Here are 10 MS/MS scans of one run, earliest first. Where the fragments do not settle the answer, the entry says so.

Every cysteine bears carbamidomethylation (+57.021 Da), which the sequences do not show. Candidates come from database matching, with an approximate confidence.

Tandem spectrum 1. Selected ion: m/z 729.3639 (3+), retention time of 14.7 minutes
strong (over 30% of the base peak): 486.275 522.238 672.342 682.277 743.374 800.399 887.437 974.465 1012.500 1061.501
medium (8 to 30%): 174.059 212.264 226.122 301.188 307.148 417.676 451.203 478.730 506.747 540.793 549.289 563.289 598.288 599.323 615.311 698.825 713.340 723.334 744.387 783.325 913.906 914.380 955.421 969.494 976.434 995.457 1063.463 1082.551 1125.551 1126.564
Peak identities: 301.188 (y3 +GPK) | 486.275 (y5 +GQ) | 615.311 (y6 +E) | 672.342 (y7 +G) | 743.374 (y8 +A) | 800.399 (y9 +G) | 887.437 (y10 +S) | 974.465 (y11 +S) | 1061.501 (y12 +S) | 599.323 (b5) | 1012.500 (b10) | 506.747 (b10²⁺) | 1125.551 (b11 +L) | 563.289 (b11²⁺) | 598.288 (y6-NH3) | 478.730 (y11-H2O²⁺) | 522.238 (y12-H2O²⁺) | 226.122 (b2-H2O) | 995.457 (b10-NH3) | 713.340 (b15-H2O²⁺)
Top candidate: KDPSK[Carbamyl]NQGGGLSSSGAGEGQGPK
Certainty: 85%
Competing matches: other (15%)
Chemical formula: C87H144N30O36 | Calculated monoisotopic mass: 2185.0360 Da | Observed mass: 2185.070 Da

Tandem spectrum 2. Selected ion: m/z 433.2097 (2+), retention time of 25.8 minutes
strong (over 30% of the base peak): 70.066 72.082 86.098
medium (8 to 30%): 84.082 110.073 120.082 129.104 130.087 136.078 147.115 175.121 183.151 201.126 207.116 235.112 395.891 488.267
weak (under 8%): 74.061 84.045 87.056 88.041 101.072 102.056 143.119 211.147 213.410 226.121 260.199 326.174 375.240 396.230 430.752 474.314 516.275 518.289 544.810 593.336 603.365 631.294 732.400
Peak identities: no ion series assigned
Top candidate: unidentified
Observed mass: 864.405 Da

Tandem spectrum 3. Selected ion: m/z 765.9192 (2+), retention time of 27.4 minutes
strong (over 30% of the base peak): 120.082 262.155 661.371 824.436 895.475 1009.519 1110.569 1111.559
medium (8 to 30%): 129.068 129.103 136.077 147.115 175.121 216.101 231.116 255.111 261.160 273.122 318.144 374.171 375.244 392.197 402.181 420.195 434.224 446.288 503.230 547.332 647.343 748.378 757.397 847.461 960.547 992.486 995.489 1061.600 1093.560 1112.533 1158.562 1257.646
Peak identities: 147.115 (y1 +K) | 434.224 (y4 +EGT) | 647.343 (y6 +NV) | 847.461 (y8 +TV) | 960.547 (y9 +L) | 1061.600 (y10 +T) | 129.103 (y1-H2O) | 757.397 (prec-NH3²⁺)
Top candidate: LGGNQTLTVNVEGTK
Certainty: 90%
Competing matches: n/a
Chemical formula: C64H111N19O24 | Calculated monoisotopic mass: 1529.8049 Da | Observed mass: 1529.824 Da | Peptide ends: one end was not made by the enzyme

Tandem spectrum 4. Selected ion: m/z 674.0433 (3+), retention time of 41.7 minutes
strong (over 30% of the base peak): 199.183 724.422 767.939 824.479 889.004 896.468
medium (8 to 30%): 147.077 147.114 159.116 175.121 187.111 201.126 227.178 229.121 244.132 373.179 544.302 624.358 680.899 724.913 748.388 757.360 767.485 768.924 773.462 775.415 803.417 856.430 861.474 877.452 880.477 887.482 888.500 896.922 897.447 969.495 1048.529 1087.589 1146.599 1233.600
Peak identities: 147.114 (y1 +K) | 187.111 (y3²⁺ +PE) | 244.132 (y4²⁺ +N) | 1087.589 (y9) | 544.302 (y9²⁺) | 748.388 (b7) | 861.474 (b8 +L)
Top candidate: GLVPPM[Oxidation]HLADILMKNPEK at M+1
Certainty: 35%
Competing matches: other (65%)
Observed mass: 2019.108 Da (M+1 peak)

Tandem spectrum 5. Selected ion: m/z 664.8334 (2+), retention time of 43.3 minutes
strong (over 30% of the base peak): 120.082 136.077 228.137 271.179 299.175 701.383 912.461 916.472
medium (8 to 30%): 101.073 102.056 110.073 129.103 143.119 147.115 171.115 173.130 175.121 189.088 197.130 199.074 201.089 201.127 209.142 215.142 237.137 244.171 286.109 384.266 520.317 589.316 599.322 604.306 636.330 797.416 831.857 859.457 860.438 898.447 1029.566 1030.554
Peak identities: 147.115 (y1 +K) | 520.317 (y4 +PLY) | 797.416 (y6 +YN) | 912.461 (y7 +D) | 129.103 (y1-H2O) | 199.074 (b2-H2O) | 286.109 (b3-H2O) | 189.088 (a2) | 136.077 (immonium Y)
Top candidate: DTSIDYNPLYK
Certainty: 75%
Competing matches: other (25%)
Observed mass: 1327.652 Da

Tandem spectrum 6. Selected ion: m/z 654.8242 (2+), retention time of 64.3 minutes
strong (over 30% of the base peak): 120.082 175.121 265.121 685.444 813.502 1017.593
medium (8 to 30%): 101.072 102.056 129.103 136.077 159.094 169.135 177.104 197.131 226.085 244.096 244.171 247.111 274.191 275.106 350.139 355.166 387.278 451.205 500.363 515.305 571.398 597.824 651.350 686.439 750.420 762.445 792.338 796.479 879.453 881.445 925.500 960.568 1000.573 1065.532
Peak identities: 175.121 (y1 +R) | 651.350 (y5) | 750.420 (y6 +V) | 879.453 (y7 +E) | 1065.532 (y8 +W) | 244.096 (b2 +EN) | 226.085 (b2-H2O) | 102.056 (a1) | 120.082 (immonium F) | 159.094 (immonium W)
Top candidate: ENWEVEVTFR
Certainty: 99%
Competing matches: n/a
Chemical formula: C59H85N15O19 | Calculated monoisotopic mass: 1307.6146 Da | Observed mass: 1307.634 Da | Peptide ends: one end was not made by the enzyme

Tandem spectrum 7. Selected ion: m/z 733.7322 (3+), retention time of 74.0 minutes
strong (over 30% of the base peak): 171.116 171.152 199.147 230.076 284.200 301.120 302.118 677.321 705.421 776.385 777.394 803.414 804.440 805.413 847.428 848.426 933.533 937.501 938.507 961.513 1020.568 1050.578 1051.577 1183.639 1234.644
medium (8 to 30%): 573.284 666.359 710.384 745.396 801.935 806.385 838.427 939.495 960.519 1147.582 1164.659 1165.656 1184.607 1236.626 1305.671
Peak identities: 666.359 (y5) | 803.414 (y6 +H) | 1147.582 (y10) | 1305.671 (y12 +AS) | 745.396 (y14²⁺ +AL) | 801.935 (y15²⁺ +L) | 710.384 (b7)
Top candidate: SPNAQVLALASGSSIHLYNTR
Certainty: 90%
Competing matches: n/a
Chemical formula: C95H155N29O31 | Calculated monoisotopic mass: 2198.1444 Da | Observed mass: 2198.175 Da | Peptide ends: one end was not made by the enzyme

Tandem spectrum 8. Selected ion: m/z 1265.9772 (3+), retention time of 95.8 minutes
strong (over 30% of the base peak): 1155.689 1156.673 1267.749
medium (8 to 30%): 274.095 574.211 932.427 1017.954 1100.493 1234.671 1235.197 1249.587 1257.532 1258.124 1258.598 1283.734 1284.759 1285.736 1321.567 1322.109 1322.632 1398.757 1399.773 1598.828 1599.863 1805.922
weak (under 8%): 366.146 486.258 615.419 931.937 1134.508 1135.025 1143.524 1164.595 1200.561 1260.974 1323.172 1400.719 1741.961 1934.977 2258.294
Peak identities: 615.419 (y5) | 1155.689 (y11) | 1283.734 (y12 +Q) | 1398.757 (y13 +D) | 574.211 (b4) | 931.937 (b15²⁺) | 1134.508 (b19-NH3²⁺)
Top candidate: FCHEPCRPLHQLATDSTFSLDQPGGTLDLTLIR
Certainty: 60%
Competing matches: other (40%)
Observed mass: 3794.910 Da

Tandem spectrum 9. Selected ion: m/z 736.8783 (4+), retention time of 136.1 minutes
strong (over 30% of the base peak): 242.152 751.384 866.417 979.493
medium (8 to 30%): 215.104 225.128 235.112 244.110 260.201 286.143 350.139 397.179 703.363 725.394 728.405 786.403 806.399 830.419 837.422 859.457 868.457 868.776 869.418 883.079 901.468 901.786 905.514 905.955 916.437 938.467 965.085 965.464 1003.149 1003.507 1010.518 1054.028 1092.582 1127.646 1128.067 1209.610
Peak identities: 751.384 (y7) | 866.417 (y8 +D) | 979.493 (y9 +L) | 1092.582 (y10 +L) | 905.955 (y16²⁺) | 703.363 (y19³⁺ +SPI) | 1128.067 (y20²⁺ +F) | 1209.610 (y21²⁺ +Y) | 830.419 (y22³⁺ +A) | 868.776 (y23³⁺ +D) | 901.786 (y24³⁺ +V) | 242.152 (b2 +IQ) | 837.422 (b7) | 225.128 (b2-NH3) | 1003.507 (b9-H2O) | 215.104 (VD internal) | 235.112 (AY internal) | 286.143 (VDA internal) | 350.139 (DAY internal)
Top candidate: IQVDAYFSPIHSQ[Deamidated]LDHLLDPSSFTGR
Certainty: 80%
Competing matches: other (20%)
Observed mass: 2943.484 Da

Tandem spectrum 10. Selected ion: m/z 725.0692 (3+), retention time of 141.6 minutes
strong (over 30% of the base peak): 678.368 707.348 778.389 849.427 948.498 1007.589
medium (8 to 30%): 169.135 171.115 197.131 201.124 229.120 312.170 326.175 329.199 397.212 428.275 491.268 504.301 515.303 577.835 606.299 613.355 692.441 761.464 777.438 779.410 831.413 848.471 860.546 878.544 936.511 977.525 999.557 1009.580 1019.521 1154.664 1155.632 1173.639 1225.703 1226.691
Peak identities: 491.268 (y4) | 606.299 (y5 +D) | 707.348 (y6 +T) | 778.389 (y7 +A) | 849.427 (y8 +A) | 948.498 (y9 +V) | 1019.521 (y10 +A) | 197.131 (b2 +VP) | 692.441 (b7) | 878.544 (b9 +SV) | 1007.589 (b10 +E) | 1154.664 (b11 +F) | 1225.703 (b12 +A) | 201.124 (y2-NH3) | 831.413 (y8-H2O) | 761.464 (b8-H2O) | 860.546 (b9-H2O) | 169.135 (a2) | 171.115 (AV internal) | 229.120 (VE internal)
Top candidate: VPLPVSVSVEFAVAATDCIAK
Certainty: 98%
Competing matches: n/a
Chemical formula: C98H161N23O30S | Calculated monoisotopic mass: 2172.1500 Da | Observed mass: 2172.186 Da | Peptide ends: one end was not made by the enzyme

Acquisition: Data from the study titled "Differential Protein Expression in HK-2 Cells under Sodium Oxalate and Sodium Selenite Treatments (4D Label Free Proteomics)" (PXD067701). Sampled organism(s): Homo sapiens. Sample conditions: strain: HK-2; material: cells; treatment: sodium oxalate. The digesting enzyme was trypsin. Acquired on Q Exactive with HCD.